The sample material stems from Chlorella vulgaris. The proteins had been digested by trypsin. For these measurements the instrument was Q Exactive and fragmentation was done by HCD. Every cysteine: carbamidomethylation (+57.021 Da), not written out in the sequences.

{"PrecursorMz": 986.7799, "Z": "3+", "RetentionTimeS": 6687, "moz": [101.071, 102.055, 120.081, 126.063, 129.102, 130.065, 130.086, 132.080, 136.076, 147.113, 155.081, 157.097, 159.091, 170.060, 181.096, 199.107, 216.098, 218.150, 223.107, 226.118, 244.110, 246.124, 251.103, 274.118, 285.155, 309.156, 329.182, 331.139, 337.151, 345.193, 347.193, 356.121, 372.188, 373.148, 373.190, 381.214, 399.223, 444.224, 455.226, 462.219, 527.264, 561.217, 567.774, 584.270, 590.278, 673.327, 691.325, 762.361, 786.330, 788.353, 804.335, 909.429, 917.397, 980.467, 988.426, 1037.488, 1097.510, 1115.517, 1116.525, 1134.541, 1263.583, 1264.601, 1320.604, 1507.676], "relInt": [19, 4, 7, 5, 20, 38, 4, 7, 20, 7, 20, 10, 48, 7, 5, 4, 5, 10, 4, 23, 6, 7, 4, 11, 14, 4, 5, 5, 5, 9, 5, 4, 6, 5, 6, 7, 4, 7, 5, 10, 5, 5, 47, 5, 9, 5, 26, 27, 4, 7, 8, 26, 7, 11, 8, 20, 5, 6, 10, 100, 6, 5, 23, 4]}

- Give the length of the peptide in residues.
  The peptide has 28 residues.

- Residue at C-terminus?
  Lysine [K].

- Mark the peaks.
  y1 +K 147.113, y2 +A 218.150, y3 +E 347.193, y4 +D 462.219, y5 +Q 590.278, y6 +T 691.325, y7 +A 762.361, y8 +F 909.429, y9 +A 980.467, y10 +G 1037.488, y11 +P 1134.541, y11 2+ 567.774, y12 +E 1263.583, y13 +G 1320.604, b2 +GV 157.097, b3 +Q 285.155, b4 +S 372.188, b8 804.335, b11 +PTL 1115.517, y1-NH3 130.086, y3-H2O 329.182, y11-H2O 1116.525, y15-H2O 2+ 788.353, b6-H2O 584.270, b8-H2O 786.330, b11-H2O 1097.510, a2 129.102, int PG 155.081, int PT-H2O 181.096, int PT 199.107, int QS 216.098, int SY-CO 223.107, int PGA 226.118, int SW-CO 246.124, int SY 251.103, int SW 274.118, int SWG 331.139, int WGE 373.148, int SPTL 399.223, int PGAFA 444.224, immonium Q 101.071, immonium E 102.055, immonium F 120.081, immonium Y 136.076, immonium W 159.091

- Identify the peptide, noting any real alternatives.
  GVQSTEDSPTLSYSWGEPGAFATQDEAK [0.99]

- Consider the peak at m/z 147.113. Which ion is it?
  m/z 147.113 is assigned as y1, that is, the last residue (K), charge 1+.

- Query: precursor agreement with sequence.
  The m/z calculates to 986.7807, so the error is -0.8 ppm.

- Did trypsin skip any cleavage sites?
  Zero missed sites.

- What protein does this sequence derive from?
  Uncharacterized protein (D9Q98_000265, A0A9D4TXW2), residues 305 to 332.